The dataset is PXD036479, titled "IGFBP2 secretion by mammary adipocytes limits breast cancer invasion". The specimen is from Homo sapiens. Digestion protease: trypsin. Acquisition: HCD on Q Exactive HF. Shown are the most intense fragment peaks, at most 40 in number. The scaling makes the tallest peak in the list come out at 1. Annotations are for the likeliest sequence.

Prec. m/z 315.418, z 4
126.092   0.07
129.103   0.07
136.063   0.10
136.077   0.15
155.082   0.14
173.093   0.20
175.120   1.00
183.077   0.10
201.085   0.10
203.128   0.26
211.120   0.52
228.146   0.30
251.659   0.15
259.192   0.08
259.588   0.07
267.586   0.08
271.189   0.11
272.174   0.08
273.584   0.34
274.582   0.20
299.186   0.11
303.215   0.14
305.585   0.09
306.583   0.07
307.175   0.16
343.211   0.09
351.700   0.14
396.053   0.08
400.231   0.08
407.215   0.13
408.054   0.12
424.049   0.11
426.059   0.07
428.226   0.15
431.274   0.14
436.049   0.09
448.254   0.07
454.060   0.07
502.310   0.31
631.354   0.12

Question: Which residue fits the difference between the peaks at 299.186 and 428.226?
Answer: The residue matching the gap of 129.040 is glutamate (E), residue mass 129.043.

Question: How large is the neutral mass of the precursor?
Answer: The m/z less the proton mass (1.00728), all multiplied by 4, is 1257.643 Da.

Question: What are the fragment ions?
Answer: 175.120 [y1] | 303.215 [y2] | 431.274 [y3] | 502.310 [y4] | 251.659 [y4^2+] | 631.354 [y5] | 351.700 [y6^2+] | 228.146 [b2] | 299.186 [b3] | 428.226 [b4] | 307.175 [y5-H2O^2+] | 407.215 [y7-H2O^2+] | 271.189 [a3] | 400.231 [a4]

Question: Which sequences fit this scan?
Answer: ARAEEAEAQKR
Match probability: 99%

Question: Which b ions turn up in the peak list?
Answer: b2, b3 and b4.